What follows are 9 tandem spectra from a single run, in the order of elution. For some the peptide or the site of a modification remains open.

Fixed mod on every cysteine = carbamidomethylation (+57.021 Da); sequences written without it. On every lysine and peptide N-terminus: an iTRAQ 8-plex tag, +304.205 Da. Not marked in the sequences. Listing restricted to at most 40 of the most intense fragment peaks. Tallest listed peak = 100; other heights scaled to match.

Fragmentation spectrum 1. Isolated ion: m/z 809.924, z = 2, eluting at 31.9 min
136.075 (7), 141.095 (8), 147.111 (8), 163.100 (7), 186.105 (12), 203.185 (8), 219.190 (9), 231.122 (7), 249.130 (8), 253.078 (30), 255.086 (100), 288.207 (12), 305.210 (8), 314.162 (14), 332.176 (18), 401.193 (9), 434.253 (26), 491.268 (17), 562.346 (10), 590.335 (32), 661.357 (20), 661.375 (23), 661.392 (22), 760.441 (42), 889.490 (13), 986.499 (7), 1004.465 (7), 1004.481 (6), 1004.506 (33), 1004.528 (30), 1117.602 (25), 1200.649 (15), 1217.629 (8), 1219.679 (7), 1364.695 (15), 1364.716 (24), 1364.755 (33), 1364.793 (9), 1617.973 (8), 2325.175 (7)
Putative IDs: not identified

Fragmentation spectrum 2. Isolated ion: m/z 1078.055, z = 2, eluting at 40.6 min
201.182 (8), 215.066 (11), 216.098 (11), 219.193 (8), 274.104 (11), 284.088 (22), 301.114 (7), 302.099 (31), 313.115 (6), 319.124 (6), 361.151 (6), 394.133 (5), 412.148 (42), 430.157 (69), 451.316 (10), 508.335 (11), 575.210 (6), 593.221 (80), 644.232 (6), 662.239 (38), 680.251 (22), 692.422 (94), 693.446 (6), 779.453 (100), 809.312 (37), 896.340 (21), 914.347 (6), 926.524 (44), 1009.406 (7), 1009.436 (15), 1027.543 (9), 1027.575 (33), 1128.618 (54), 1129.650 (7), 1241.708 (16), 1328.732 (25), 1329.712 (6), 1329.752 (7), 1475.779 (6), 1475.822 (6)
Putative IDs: {"MVESYLCLM[Oxidation]LSGK": "very low"}
Fragment assignments:
451.316 y1
508.335 y2
1027.543 b6
1128.618 y7
1241.708 y8

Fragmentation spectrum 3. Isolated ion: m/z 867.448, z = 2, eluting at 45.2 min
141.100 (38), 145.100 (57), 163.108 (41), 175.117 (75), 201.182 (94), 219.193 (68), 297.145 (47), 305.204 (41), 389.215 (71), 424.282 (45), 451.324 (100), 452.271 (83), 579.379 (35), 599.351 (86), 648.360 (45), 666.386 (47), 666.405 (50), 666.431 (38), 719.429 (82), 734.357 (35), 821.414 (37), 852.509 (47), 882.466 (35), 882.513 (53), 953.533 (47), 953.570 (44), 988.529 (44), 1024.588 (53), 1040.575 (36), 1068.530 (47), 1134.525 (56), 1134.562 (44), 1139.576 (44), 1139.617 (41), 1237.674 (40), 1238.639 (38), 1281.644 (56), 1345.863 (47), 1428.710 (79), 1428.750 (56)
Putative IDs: {"M[Oxidation]ASQGSVSSQK": "low", "FFPSEFGLDVDR at M+1": "very low"}
Another sequence also explains some of the peaks.
Fragment assignments (first sequence):
451.324 y1
579.379 y2
666.405 y3
852.509 y5
1068.530 b8

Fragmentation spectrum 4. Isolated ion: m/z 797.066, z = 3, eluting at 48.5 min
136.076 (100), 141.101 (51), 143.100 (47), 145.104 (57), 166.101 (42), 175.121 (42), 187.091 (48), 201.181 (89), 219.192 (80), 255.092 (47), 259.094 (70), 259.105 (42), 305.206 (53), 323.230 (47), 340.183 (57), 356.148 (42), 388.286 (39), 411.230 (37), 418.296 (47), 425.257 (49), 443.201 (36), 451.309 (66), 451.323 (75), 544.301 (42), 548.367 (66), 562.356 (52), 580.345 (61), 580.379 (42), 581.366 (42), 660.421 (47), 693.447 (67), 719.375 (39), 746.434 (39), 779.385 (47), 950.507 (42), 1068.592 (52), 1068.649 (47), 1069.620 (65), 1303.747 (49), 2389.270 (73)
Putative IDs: no peptide assigned

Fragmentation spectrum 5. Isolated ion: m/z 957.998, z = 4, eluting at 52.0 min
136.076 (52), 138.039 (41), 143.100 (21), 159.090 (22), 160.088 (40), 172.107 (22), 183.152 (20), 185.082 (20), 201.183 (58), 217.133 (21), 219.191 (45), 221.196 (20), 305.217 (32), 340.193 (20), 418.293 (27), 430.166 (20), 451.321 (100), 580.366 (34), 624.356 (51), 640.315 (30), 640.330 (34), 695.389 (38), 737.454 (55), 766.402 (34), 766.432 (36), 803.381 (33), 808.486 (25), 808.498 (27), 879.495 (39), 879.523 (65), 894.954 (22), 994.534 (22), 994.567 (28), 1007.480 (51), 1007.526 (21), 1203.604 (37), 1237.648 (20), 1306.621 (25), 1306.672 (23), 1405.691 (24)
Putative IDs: no confident match

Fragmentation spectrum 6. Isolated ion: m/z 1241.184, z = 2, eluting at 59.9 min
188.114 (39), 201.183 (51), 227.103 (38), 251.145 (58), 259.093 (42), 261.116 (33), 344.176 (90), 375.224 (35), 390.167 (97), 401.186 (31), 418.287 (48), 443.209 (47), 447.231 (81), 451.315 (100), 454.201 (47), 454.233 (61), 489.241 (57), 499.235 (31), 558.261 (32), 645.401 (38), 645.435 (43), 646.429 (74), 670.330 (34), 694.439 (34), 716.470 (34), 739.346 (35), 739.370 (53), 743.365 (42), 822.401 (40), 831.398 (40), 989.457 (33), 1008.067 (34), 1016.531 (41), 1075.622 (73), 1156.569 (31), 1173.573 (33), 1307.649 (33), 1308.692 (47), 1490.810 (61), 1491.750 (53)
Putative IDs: no reliable match

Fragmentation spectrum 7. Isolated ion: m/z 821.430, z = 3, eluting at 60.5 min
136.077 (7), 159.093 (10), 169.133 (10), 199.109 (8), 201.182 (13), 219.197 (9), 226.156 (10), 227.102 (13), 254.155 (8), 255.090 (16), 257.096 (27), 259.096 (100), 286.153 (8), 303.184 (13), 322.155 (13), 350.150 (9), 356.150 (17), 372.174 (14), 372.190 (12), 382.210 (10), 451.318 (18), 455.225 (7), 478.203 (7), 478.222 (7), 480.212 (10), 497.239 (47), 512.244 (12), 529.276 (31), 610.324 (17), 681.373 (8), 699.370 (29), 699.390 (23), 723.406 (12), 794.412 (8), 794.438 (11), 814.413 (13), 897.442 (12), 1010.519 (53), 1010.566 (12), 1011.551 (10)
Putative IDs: none found

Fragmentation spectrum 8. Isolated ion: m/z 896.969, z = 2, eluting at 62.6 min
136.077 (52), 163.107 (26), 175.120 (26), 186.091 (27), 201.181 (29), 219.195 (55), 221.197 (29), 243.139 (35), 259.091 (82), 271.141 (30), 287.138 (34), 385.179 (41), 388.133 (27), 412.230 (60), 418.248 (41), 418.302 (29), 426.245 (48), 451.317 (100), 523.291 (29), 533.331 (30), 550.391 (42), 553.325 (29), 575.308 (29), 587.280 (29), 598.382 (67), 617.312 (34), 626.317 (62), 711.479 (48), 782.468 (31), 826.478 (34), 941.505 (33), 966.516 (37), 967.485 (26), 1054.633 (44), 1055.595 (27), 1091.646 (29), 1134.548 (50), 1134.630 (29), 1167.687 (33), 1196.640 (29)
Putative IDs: no confident match

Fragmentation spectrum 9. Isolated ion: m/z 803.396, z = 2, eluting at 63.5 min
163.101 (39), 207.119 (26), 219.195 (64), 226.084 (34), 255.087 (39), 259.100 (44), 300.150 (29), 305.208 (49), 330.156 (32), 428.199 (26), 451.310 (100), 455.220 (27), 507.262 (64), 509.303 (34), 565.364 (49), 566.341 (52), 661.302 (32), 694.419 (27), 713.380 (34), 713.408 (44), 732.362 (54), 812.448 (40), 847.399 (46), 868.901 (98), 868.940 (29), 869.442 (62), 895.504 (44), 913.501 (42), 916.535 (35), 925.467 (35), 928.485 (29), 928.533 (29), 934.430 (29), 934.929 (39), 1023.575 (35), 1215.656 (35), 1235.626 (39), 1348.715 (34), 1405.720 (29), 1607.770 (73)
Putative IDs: no confident match

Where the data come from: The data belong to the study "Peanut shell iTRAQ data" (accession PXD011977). Material from Arachis hypogaea was analysed. Sample conditions: run type: fraction series; material: shell; extract: high-pH reversed-phase peptide fraction; itraq channels: mixed treatment conditions. Protease: trypsin. Data were collected on TripleTOF 5600.